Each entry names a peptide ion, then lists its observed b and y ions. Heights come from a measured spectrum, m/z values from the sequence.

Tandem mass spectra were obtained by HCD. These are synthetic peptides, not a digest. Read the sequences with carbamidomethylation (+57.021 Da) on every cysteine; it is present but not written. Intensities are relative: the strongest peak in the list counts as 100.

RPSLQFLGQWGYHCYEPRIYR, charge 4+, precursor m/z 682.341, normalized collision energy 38
(175.119,56) = y1
(254.161,11) = b2
(291.672,11) = b5²⁺
(338.182,5) = y2
(341.193,9) = b3
(352.714,95) = y5²⁺
(365.206,9) = b6²⁺
(431.877,9) = y9³⁺
(451.266,11) = y3
(454.277,31) = b4
(578.782,33) = y8²⁺
(582.336,100) = b5
(647.311,58) = y9²⁺
(704.420,37) = y5
(728.843,26) = y10²⁺
(729.404,89) = b6
(757.354,86) = y11²⁺
(758.362,25) = y17³⁺
(785.899,8) = b13²⁺
(842.488,13) = b7
(850.394,59) = y12²⁺
(851.415,20) = b20³⁺
(899.510,33) = b8
(942.934,38) = y14²⁺
(1027.568,32) = b9

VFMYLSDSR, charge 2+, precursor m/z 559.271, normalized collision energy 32
(175.119,3) = y1
(247.144,76) = b2
(262.151,56) = y2
(377.178,5) = y3
(378.185,11) = b3
(464.210,28) = y4
(541.248,1) = b4
(577.294,48) = y5
(740.357,76) = y6
(741.364,18) = b6
(871.398,100) = y7
(1018.466,15) = y8

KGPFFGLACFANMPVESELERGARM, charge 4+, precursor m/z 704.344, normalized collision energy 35
(150.058,6) = y1
(278.153,1) = y7³⁺
(409.732,3) = b8²⁺
(430.245,2) = b4
(434.218,2) = y4
(458.566,6) = y12³⁺
(524.764,7) = y9²⁺
(563.281,4) = b10²⁺
(577.313,3) = b5
(589.285,10) = y10²⁺
(598.800,2) = b11²⁺
(634.335,5) = b6
(638.819,10) = y11²⁺
(655.821,2) = b12²⁺
(687.346,100) = y12²⁺
(721.341,5) = b13²⁺
(747.419,9) = b7
(752.866,13) = y13²⁺
(809.887,28) = y14²⁺
(818.456,13) = b8
(845.406,19) = y15²⁺
(918.940,7) = y16²⁺
(978.487,12) = b9
(998.956,3) = y17²⁺
(1125.555,3) = b10
(1196.592,2) = b11
(1310.635,2) = b12

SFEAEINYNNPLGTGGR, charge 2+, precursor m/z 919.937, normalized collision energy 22
(175.119,5) = y1
(232.140,6) = y2
(235.108,13) = b2
(289.162,35) = y3
(364.150,16) = b3
(390.210,20) = y4
(435.187,15) = b4
(447.231,42) = y5
(560.315,6) = y6
(564.230,43) = b5
(638.326,2) = y12²⁺
(657.368,78) = y7
(677.314,35) = b6
(702.847,4) = y13²⁺
(738.365,9) = y14²⁺
(771.411,31) = y8
(791.357,15) = b7
(802.887,12) = y15²⁺
(885.454,51) = y9
(954.420,21) = b8
(1048.517,44) = y10
(1068.463,8) = b9
(1162.560,100) = y11
(1182.506,24) = b10
(1275.644,43) = y12
(1392.643,11) = b12
(1404.687,16) = y13
(1449.664,5) = b13
(1475.724,9) = y14
(1550.712,7) = b14